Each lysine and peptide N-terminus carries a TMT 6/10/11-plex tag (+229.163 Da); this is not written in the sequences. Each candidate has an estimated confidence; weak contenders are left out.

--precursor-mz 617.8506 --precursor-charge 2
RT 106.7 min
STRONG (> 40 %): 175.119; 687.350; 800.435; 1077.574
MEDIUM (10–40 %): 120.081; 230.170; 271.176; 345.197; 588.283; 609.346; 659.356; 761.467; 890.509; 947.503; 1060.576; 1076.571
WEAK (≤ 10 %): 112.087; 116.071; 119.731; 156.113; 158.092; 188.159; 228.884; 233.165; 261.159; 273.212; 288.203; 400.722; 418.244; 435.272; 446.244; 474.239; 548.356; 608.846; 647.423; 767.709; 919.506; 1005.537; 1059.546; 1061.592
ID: DENVLFLR
Conf.: 90%
Modifications: only the fixed ones | Error: -4.4 ppm | Share of listed intensity explained: 68% | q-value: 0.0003 | Source protein: Glutamine synthetase (glnA, Q9RDW7) | Protein's organism: Lacticaseibacillus rhamnosus | Observed mass: 1233.687 Da
Explained peaks:
m/z 112.087: imm(R-NH3)
m/z 120.081: imm(F)
m/z 158.092: y1-NH3
m/z 175.119: y1
m/z 230.170: tag ion
m/z 233.165: int LF-CO
m/z 261.159: int LF
m/z 271.176: y2-NH3
m/z 288.203: y2
m/z 345.197: b1
m/z 418.244: y3-NH3
m/z 435.272: y3
m/z 446.244: a2
m/z 474.239: b2
m/z 548.356: y4
m/z 588.283: b3
m/z 608.846: p-H2O(2+)
m/z 609.346: p-NH3(2+)
m/z 647.423: y5
m/z 659.356: a4
m/z 687.350: b4
m/z 761.467: y6
m/z 800.435: b5
m/z 890.509: y7
m/z 919.506: a6
m/z 947.503: b6

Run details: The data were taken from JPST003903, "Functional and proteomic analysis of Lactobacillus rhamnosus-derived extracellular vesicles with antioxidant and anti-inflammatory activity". The sample material stems from Lacticaseibacillus rhamnosus. Enzymatic digestion was performed using trypsin. Which fragmentation method? HCD.